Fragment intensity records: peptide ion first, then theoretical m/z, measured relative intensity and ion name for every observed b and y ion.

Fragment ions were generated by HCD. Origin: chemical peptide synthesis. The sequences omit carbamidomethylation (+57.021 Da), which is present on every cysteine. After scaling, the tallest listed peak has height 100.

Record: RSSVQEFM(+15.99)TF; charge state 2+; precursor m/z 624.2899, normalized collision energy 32
166.086 ... 32.01 y(1),
244.140 ... 2.00 b(2),
267.134 ... 31.01 y(2),
279.653 ... 3.00 b(5) 2+,
331.172 ... 4.00 b(3),
344.175 ... 15.00 b(6) 2+,
414.169 ... 6.00 y(3),
417.709 ... 4.00 b(7) 2+,
430.241 ... 22.00 b(4),
491.227 ... 2.00 b(8) 2+,
541.750 ... 2.00 b(9) 2+,
558.299 ... 36.01 b(5),
687.342 ... 100.00 b(6),
834.410 ... 68.02 b(7),
981.446 ... 31.01 b(8),
1082.494 ... 4.00 b(9)

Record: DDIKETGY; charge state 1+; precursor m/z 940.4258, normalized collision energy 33
182.081 ... 6.00 y(1),
231.061 ... 23.00 b(2),
239.103 ... 14.00 y(2),
340.150 ... 7.00 y(3),
344.145 ... 26.00 b(3),
472.240 ... 16.00 b(4),
597.288 ... 66.99 y(5),
601.283 ... 100.00 b(5),
702.330 ... 37.99 b(6),
710.372 ... 27.00 y(6),
759.352 ... 11.00 b(7)

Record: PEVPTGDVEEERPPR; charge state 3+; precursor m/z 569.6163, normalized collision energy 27
227.103 ... 30.00 b(2),
326.171 ... 18.01 b(3),
506.265 ... 4.00 y(8) 2+,
592.289 ... 2.00 y(10) 2+,
642.813 ... 3.00 y(11) 2+,
691.339 ... 100.00 y(12) 2+,
740.873 ... 25.00 y(13) 2+,
805.394 ... 8.00 y(14) 2+

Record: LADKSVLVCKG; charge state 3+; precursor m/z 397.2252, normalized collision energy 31
185.128 ... 11.00 b(2),
204.134 ... 66.02 y(2),
300.155 ... 8.00 b(3),
364.165 ... 100.00 y(3),
428.250 ... 7.00 b(4),
445.760 ... 8.00 y(8) 2+,
463.233 ... 40.99 y(4),
503.273 ... 5.00 y(9) 2+,
515.282 ... 13.00 b(5),
538.792 ... 10.00 y(10) 2+,
576.317 ... 26.00 y(5),
614.351 ... 21.00 b(6),
675.386 ... 13.00 y(6),
727.435 ... 5.00 b(7),
762.418 ... 30.00 y(7),
890.513 ... 4.00 y(8)

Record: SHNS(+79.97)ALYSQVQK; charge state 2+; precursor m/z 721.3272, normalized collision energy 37
147.113 ... 15.00 y(1),
225.098 ... 100.00 b(2),
275.171 ... 17.00 y(2),
339.141 ... 13.00 b(3),
374.240 ... 15.00 y(3),
502.298 ... 5.00 y(4),
506.139 ... 3.00 b(4),
577.177 ... 4.00 b(5),
589.330 ... 18.99 y(5),
690.261 ... 24.00 b(6),
752.394 ... 13.00 y(6),
853.324 ... 10.00 b(7),
865.478 ... 7.00 y(7),
936.515 ... 5.00 y(8),
940.356 ... 2.00 b(8),
1068.415 ... 4.00 b(9),
1103.513 ... 2.00 y(9)

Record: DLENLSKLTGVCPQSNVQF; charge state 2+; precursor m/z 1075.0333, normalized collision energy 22
294.145 ... 25.00 y(2),
358.161 ... 3.00 b(3),
393.213 ... 5.00 y(3),
472.204 ... 5.00 b(4),
507.256 ... 2.00 y(4),
585.288 ... 13.00 b(5),
594.288 ... 6.00 y(5),
672.320 ... 7.00 b(6),
800.415 ... 4.00 b(7),
819.400 ... 49.00 y(7),
839.435 ... 1.00 y(15) 2+,
878.930 ... 3.00 b(16) 2+,
896.457 ... 3.00 y(16) 2+,
913.499 ... 22.00 b(8),
928.465 ... 35.01 b(17) 2+,
960.978 ... 2.00 y(17) 2+,
979.430 ... 100.00 y(8),
992.494 ... 14.00 b(18) 2+,
1014.547 ... 30.00 b(9),
1071.568 ... 4.00 b(10),
1078.499 ... 5.00 y(9),
1135.520 ... 21.00 y(10),
1170.636 ... 81.01 b(11),
1236.568 ... 10.00 y(11),
1330.667 ... 20.00 b(12),
1349.652 ... 3.00 y(12),
1555.778 ... 2.00 b(14),
1564.779 ... 2.00 y(14)

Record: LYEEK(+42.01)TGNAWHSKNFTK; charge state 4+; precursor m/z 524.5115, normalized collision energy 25
147.113 ... 3.00 y(1),
277.155 ... 20.00 b(2),
353.176 ... 13.00 b(5) 2+,
403.700 ... 7.00 b(6) 2+,
406.197 ... 8.00 b(3),
430.551 ... 6.00 y(11) 3+,
464.234 ... 9.00 y(12) 3+,
509.272 ... 2.00 y(4),
520.935 ... 8.00 y(13) 3+,
535.240 ... 9.00 b(4),
559.791 ... 16.00 y(9) 2+,
563.950 ... 7.00 y(14) 3+,
606.964 ... 16.00 y(15) 3+,
616.812 ... 29.00 y(10) 2+,
645.323 ... 100.00 y(11) 2+,
661.318 ... 18.01 y(16) 3+,
695.847 ... 85.01 y(12) 2+,
705.345 ... 11.00 b(5),
724.399 ... 2.00 y(6),
780.900 ... 6.00 y(13) 2+,
845.421 ... 6.00 y(14) 2+,
861.458 ... 2.00 y(7)